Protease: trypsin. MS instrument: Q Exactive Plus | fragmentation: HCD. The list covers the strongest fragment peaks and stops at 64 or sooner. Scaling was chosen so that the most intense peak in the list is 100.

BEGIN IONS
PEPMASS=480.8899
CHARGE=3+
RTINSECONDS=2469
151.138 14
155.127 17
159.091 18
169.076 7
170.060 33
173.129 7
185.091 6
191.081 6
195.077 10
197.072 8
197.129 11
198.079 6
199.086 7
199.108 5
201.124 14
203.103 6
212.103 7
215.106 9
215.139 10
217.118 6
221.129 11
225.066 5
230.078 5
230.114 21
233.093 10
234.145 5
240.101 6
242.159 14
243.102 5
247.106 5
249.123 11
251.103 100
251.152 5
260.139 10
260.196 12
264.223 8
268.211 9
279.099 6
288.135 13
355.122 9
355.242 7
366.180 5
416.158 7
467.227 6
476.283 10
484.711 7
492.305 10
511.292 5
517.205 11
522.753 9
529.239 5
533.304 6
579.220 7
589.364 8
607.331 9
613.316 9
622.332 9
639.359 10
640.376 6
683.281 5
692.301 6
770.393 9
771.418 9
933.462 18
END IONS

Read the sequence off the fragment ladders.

Precursor at m/z 480.8899 and 3+, hence neutral mass 1439.648 Da.

Starting from water plus a proton (19.018), the y series reads from the C-terminus:
y1 155.127: +136.109 = K(+8.01)
y2 242.159: +87.032 = S
y3 355.242: +113.083 = L/I
y4 492.305: +137.063 = H
y5 607.331: +115.026 = D
y6 770.393: +163.062 = Y
y7 933.462: +163.069 = Y
How far from the last y ion to MH+? 507.19 = a gap (residues unknown)

Combined: [507.19]YYDHLSK[+8.0142]. These steps give only the mass of each gap. I and L are not distinguished.

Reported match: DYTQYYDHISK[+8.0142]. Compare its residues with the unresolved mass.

The gap of 507.19 is DYTQ, calculated 507.197.
Total: 1439.645 Da calculated, 1439.648 Da from the precursor.

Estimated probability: 0.99
Explained peaks: y1+ (155.127); y2+ (242.159); a2+ (251.103); b2+ (279.099); y3+ (355.242); internal DHI (366.180); internal YDH (416.158); y7++ (467.227); y4+ (492.305); y8-NH3++ (522.753); internal YDHI (529.239); internal YYDH (579.220); y5+ (607.331); y6+ (770.393); y7+ (933.462)